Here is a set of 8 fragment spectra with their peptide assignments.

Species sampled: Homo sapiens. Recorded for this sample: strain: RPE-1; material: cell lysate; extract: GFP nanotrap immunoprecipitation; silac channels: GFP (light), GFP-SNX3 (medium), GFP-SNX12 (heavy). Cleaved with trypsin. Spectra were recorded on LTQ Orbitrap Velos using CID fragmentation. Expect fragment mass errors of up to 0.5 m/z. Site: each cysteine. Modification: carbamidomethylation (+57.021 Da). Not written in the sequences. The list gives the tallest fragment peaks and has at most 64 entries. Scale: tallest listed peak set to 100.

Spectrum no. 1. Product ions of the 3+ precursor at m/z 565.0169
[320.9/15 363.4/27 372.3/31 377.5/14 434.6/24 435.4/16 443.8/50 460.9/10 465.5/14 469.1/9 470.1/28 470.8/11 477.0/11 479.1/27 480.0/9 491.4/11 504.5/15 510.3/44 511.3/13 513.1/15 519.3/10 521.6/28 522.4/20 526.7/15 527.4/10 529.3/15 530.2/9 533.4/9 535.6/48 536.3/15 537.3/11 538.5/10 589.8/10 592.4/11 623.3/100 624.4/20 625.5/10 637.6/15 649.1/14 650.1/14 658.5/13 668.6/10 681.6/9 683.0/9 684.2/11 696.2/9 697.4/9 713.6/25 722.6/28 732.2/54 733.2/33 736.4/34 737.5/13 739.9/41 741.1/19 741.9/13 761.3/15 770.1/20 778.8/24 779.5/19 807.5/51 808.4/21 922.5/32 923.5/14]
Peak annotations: 443.8 = b7^2, 510.3 = y4, 511.3 = y4 M+1, 535.6 = b9^2, 592.4 = b10^2, 623.3 = y5, 624.4 = y5 M+1, 713.6 = b12^2 or y12-H2O^2, 722.6 = y12^2, 736.4 = y6, 737.5 = y6 M+1, 770.1 = b13^2 or y13-H2O^2, 807.5 = y7, 808.4 = y7 M+1, 922.5 = y8, 923.5 = y8 M+1
Proposed peptide: K[+8.0142]LR[+10.0083]QNLDALLNQLK[+8.0142], probability 99%
Formula: C55[13C]18H131N15[15N]8O21
Cleavages seen: 6 of 13
Organism: Homo sapiens
Order not shown by the fragments: K1-L2, R3-L6, N11-K14

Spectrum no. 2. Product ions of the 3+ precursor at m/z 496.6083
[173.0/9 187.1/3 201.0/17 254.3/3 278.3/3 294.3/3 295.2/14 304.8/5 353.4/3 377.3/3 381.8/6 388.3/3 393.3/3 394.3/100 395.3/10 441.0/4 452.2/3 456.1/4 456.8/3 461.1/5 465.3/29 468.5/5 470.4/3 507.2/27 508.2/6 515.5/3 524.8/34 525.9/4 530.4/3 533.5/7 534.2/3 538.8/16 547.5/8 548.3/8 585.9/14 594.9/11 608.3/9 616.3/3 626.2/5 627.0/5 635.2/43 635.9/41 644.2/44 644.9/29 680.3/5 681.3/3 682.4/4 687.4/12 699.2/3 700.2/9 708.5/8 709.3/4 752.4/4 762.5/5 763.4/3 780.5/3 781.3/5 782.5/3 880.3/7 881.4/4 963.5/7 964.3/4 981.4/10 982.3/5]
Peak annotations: 173.0 = a2, 201.0 = b2, 295.2 = y2, 394.3 = y3, 395.3 = y3 M+1, 507.2 = y4, 508.2 = y4 M+1, 538.8 = b10-H2O^2, 547.5 = b10^2, 585.9 = y10-H2O^2, 594.9 = y10^2, 608.3 = y5, 644.2 = y11^2, 708.5 = b6, 709.3 = b6 M+1, 780.5 = y7, 880.3 = b8, 881.4 = b8 M+1, 981.4 = b9, 982.3 = b9 M+1
Proposed peptide: AEVK[+4.0251]FEGDTLVNR[+6.0201], probability 99%
Formula: C58[13C]6H100[2H]4N18O22
Cleavages seen: 7 of 12
Organism: Aequorea victoria
Order not shown by the fragments: A1-E2, K4-E6, G7-D8, N12-R13

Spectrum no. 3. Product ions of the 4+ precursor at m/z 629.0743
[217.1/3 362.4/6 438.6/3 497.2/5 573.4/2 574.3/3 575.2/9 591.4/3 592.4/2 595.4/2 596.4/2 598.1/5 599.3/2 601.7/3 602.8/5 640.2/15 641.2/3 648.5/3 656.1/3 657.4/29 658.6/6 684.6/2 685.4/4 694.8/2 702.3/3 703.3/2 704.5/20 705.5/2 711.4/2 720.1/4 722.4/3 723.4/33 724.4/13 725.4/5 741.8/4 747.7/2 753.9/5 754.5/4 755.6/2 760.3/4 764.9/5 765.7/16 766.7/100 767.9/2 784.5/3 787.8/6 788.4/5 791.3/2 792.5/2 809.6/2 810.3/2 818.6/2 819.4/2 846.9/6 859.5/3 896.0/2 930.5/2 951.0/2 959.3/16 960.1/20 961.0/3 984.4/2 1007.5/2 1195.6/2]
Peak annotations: 217.1 = b2, 362.4 = y6^2, 497.2 = y4, 573.4 = y10^2, 596.4 = b6, 640.2 = y18^3 or b13-H2O^2, 657.4 = y12^2, 704.5 = y20^3, 723.4 = y6, 724.4 = y6 M+1, 753.9 = y14^2, 766.7 = y22^3, 792.5 = b16^2, 818.6 = y15^2, 846.9 = y16^2, 859.5 = y7, 959.3 = y18^2
Proposed peptide: SEGEGK[+8.0142]PQGEGK[+8.0142]PASQAK[+8.0142]PESQPR[+10.0083], probability 99%
Formula: C78[13C]24H167N23[15N]10O39
Cleavages seen: 12 of 23
Organism: Homo sapiens
Order not shown by the fragments: S1-E2, G3-E4, G5-K6, P7-Q8, G11-K12, P13-A14, S15-Q16, P19-E20, S21-R24

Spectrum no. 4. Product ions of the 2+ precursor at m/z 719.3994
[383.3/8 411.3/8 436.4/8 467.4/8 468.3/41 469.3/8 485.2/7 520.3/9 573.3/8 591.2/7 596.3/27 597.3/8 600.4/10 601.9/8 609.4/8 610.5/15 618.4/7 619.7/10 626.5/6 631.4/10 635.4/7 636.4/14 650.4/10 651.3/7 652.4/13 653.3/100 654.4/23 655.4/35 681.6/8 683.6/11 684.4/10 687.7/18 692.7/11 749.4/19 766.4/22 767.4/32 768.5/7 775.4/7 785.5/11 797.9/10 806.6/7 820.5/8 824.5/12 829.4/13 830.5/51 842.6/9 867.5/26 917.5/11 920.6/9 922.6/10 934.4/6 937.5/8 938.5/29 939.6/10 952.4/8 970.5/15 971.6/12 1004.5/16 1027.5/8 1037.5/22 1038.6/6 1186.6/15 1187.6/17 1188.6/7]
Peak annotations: 383.3 = b4-H2O, 411.3 = y3, 468.3 = y4, 469.3 = y4 M+1, 596.3 = y5, 597.3 = y5 M+1, 635.4 = y6-H2O, 653.3 = y6, 766.4 = y7, 767.4 = b8-H2O, 785.5 = b8, 824.5 = b9-H2O, 842.6 = b9, 867.5 = y8, 938.5 = y9, 939.6 = y9 M+1, 952.4 = b10-H2O, 970.5 = b10, 971.6 = b10 M+1, 1027.5 = b11, 1037.5 = y10, 1038.6 = y10 M+1
Proposed peptide: VTTVVATLGQGPER[+10.0083], probability 99%
Formula: C55[13C]6H106N14[15N]4O21
Cleavages seen: 8 of 13
Organism: Homo sapiens
Order not shown by the fragments: V1-V4, P12-R14

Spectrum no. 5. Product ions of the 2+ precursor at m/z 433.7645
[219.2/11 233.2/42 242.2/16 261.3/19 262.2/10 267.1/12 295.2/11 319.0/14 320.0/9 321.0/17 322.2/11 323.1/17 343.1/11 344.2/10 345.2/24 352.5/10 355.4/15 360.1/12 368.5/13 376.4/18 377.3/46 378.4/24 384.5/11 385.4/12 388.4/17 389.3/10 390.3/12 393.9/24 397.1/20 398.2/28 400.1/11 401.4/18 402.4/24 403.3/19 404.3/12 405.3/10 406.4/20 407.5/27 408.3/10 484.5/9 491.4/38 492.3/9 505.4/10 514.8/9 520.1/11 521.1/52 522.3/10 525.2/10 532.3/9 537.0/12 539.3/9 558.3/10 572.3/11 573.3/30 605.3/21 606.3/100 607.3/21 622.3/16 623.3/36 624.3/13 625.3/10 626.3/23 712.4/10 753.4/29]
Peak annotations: 233.2 = a2, 261.3 = b2, 376.4 = b3, 377.3 = y6^2, 491.4 = y4, 492.3 = y4 M+1, 606.3 = y5, 607.3 = y5 M+1, 712.4 = b6, 753.4 = y6
Proposed peptide: IFDLGR[+10.0083]K[+8.0142], probability 99%
Formula: C27[13C]12H65N5[15N]6O10
Cleavages seen: 4 of 6
Order not shown by the fragments: L4-R6

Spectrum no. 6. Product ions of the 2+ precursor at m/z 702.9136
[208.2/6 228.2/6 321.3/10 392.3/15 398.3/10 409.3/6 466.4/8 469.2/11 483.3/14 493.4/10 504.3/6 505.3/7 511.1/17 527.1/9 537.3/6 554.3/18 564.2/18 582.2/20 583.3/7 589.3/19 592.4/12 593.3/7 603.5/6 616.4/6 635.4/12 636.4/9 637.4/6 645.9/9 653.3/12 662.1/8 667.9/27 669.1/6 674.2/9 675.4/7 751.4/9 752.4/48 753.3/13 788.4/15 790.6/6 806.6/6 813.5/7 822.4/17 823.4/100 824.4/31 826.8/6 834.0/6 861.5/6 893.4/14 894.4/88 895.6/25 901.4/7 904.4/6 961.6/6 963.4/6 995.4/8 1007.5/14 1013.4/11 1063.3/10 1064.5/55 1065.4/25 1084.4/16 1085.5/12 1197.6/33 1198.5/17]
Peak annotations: 208.2 = y2, 228.2 = b3, 392.3 = y4, 483.3 = a6, 493.4 = b6-H2O, 504.3 = y10^2, 505.3 = y5, 511.1 = b6, 564.2 = b7-H2O, 582.2 = b7, 583.3 = b7 M+1, 589.3 = y12^2, 592.4 = y6, 635.4 = b8-H2O, 645.9 = y13^2, 653.3 = b8, 752.4 = y7, 753.3 = y7 M+1, 813.5 = b9, 823.4 = y8, 824.4 = y8 M+1, 894.4 = y9, 895.6 = y9 M+1, 995.4 = b11-H2O, 1007.5 = y10, 1013.4 = b11, 1064.5 = y11, 1065.4 = y11 M+1, 1084.4 = b12, 1085.5 = b12 M+1, 1197.6 = b13, 1198.5 = b13 M+1
Proposed peptide: GGLIGLAACSIALGK[+4.0251], probability 99%
Formula: C61H105[2H]4N17O18S
Cleavages seen: 12 of 14
Organism: Homo sapiens
Order not shown by the fragments: G14-K15

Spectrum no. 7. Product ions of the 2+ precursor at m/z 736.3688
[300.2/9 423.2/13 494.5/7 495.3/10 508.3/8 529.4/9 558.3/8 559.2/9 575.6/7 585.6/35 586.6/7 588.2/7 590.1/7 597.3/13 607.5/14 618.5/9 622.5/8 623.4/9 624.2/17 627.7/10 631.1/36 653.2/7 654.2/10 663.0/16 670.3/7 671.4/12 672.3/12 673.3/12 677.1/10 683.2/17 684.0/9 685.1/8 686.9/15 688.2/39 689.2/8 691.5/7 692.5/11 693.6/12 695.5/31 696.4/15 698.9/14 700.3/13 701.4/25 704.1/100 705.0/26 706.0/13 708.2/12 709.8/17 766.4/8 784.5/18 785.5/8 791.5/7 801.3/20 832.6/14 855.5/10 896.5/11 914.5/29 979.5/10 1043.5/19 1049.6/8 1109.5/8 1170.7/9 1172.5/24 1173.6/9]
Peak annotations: 300.2 = b2, 423.2 = y3, 558.3 = b4, 559.2 = y4, 653.2 = b5-H2O, 670.3 = y5-H2O, 671.4 = b5, 688.2 = y5, 689.2 = y5 M+1, 766.4 = b6-H2O, 784.5 = b6, 785.5 = b6 M+1, 801.3 = y6, 896.5 = b7-NH3 or y7-H2O, 914.5 = y7, 1043.5 = y8, 1049.6 = b8, 1172.5 = y9, 1173.6 = y9 M+1
Proposed peptide: YK[+8.0142]EELIEK[+8.0142]M[+15.9949]QE, probability 99%
Formula: C51[13C]12H102N10[15N]4O23S
Cleavages seen: 7 of 10
Organism: Homo sapiens
Order not shown by the fragments: Y1-K2, M9-E11

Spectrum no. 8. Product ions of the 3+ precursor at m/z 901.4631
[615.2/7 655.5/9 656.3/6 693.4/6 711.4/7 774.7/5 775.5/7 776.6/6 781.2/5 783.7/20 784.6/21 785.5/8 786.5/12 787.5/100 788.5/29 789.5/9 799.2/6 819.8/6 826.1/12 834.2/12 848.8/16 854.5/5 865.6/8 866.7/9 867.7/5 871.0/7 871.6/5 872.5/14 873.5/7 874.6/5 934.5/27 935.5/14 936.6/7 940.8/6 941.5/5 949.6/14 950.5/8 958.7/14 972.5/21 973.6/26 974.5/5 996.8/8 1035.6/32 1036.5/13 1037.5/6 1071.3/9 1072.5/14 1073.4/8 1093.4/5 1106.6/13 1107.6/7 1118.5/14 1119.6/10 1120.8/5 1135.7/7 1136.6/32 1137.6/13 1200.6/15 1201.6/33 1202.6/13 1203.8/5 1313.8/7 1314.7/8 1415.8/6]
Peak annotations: 693.4 = b6-H2O, 711.4 = b6, 787.5 = y7, 788.5 = y7 M+1, 865.6 = b8, 934.5 = y8, 935.5 = y8 M+1, 949.6 = b18-H2O^2, 958.7 = b18^2, 1035.6 = y9, 1036.5 = y9 M+1, 1106.6 = y10, 1107.6 = y10 M+1, 1118.5 = b11-H2O, 1119.6 = b11-H2O M+1, 1136.6 = b11, 1137.6 = b11 M+1
Proposed peptide: ETVSQR[+10.0083]PGATVPTDFATFPSSAFLR[+10.0083], probability 90%
Formula: C108[13C]12H184N24[15N]8O38
Cleavages seen: 7 of 24
Organism: Homo sapiens
Order not shown by the fragments: E1-R6, P7-G8, A9-V11, P12-F15, P19-R25